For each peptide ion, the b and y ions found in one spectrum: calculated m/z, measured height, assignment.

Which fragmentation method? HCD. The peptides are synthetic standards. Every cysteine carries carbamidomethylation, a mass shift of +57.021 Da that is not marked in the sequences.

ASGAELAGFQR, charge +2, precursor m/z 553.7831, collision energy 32
159.076 [100] b2
175.119 [230] y1
216.098 [130] b3
287.135 [120] b4
303.178 [70] y2
416.178 [60] b5
450.246 [50] y3
507.267 [669] y4
529.262 [70] b6
578.305 [999] y5
691.389 [679] y6
820.431 [579] y7
891.468 [100] y8
948.490 [330] y9

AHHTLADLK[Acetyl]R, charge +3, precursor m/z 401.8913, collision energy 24
175.119 [100] y1
209.103 [70] b2
224.109 [90] b4++
229.658 [80] y3++
280.651 [230] b5++
287.171 [60] y4++
316.169 [200] b6++
322.690 [60] y5++
345.224 [350] y2
346.162 [150] b3
373.683 [170] b7++
379.232 [20] y6++
447.210 [390] b4
458.309 [480] y3
498.285 [40] y8++
560.294 [120] b5
566.815 [70] y9++
573.336 [939] y4
631.331 [40] b6
644.373 [999] y5
746.358 [110] b7
757.457 [60] y6
858.504 [20] y7

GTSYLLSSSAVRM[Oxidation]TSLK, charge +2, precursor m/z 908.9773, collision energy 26
147.113 [294] y1
260.197 [176] y2
409.172 [176] b4
522.256 [294] b5
635.340 [118] b6
648.353 [294] y12++
704.895 [294] y13++
751.413 [176] y6
786.427 [294] y14++
829.943 [470] y15++
1008.551 [235] y9
1095.583 [294] y10
1182.615 [999] y11
1222.643 [176] b12
1295.699 [529] y12
1408.783 [294] y13
1470.726 [176] b14
1670.842 [176] b16

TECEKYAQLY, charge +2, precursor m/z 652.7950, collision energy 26
182.081 [749] y1
231.098 [385] b2
295.165 [489] y2
391.128 [135] b3
505.716 [281] b8++
562.258 [364] b9++
648.266 [73] b5
811.329 [104] b6
882.366 [239] b7
914.462 [156] y7
1010.425 [999] b8
1074.492 [385] y8
1123.509 [510] b9

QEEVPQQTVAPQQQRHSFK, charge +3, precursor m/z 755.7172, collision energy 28
258.108 [70] b2
387.151 [110] b3
486.219 [40] b4
578.305 [110] y9++
613.823 [40] y10++
713.881 [50] y12++
777.910 [100] y13++
841.940 [40] y14++
890.466 [999] y15++
940.000 [60] y16++
1004.522 [90] y17++
1069.043 [30] y18++
1155.602 [130] y9
1226.639 [60] y10

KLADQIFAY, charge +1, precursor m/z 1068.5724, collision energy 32
182.081 [60] y1
242.186 [149] b2
253.118 [75] y2
313.223 [447] b3
428.250 [313] b4
556.309 [641] b5
669.393 [999] b6
816.461 [477] b7
887.499 [388] b8